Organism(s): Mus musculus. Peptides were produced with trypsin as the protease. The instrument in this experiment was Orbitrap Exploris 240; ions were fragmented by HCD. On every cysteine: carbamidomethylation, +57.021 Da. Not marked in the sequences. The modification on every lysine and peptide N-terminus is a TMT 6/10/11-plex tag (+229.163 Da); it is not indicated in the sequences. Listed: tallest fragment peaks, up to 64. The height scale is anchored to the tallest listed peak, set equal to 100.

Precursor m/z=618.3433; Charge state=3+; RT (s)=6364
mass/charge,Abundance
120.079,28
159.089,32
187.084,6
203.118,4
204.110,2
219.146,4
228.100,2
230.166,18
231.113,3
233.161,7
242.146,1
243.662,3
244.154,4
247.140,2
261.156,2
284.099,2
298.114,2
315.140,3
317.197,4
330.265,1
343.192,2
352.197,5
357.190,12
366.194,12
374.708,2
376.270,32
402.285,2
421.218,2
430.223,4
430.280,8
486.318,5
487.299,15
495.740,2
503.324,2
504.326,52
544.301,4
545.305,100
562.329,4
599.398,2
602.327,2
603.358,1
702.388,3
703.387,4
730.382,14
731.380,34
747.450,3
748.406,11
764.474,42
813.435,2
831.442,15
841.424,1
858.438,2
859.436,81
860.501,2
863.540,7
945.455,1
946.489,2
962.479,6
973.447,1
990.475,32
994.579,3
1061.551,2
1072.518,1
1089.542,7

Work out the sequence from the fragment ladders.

The precursor appears at m/z 618.3433 with charge 3+; its neutral mass is 1852.008 Da.

y series, C-terminal residue first, counted from water plus a proton (19.018):
y1 376.270: +357.252 = K(+229.16)
y2 504.326: +128.056 = Q
y4 764.474: +260.148 = a gap consistent with F + L/I
y5 863.540: +99.066 = V
y6 994.579: +131.039 = M
Taking the last y ion from MH+ leaves 858.44 = a gap, not read here

Here is the b series, read from the N-terminus and starting from a proton (1.007):
b1 317.197: +316.190 = S with the terminal +229.16
b2 430.280: +113.083 = L/I
b3 545.305: +115.025 = D
b4 731.380: +186.075 = W
b5 859.436: +128.056 = Q
b6 990.475: +131.039 = M
b7 1089.542: +99.067 = V

These singly charged ions give only part of the sequence: SLDWQMV<gap 260.148>QK. L = Leu or Ile.

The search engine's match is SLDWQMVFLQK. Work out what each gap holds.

- FL: calculated 260.152, observed 260.148
The whole peptide comes to 1852.032 Da, against 1852.008 measured.

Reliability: very strong
Assigned peaks:
* 120.079 = F immonium
* 159.089 = W immonium
* 203.118 = int(MV-28)
* 219.146 = int(VF-28)
* 230.166 = whole tag
* 231.113 = int(MV)
* 233.161 = int(FL-28)
* 242.146 = int(LQ)
* 244.154 = y2-17(2+)
* 247.140 = int(VF)
* 261.156 = int(FL)
* 315.140 = int(WQ)
* 317.197 = b1
* 376.270 = y1
* 402.285 = a2
* 430.280 = b2
* 486.318 = y2-18
* 487.299 = y2-17
* 504.326 = y2
* 545.305 = b3
* 599.398 = y3-18
* 703.387 = a4
* 731.380 = b4
* 747.450 = y4-17
* 764.474 = y4
* 831.442 = a5
* 841.424 = b5-18
* 859.436 = b5
* 863.540 = y5
* 962.479 = a6
* 973.447 = b6-17
* 990.475 = b6
* 994.579 = y6
* 1061.551 = a7
* 1072.518 = b7-17
* 1089.542 = b7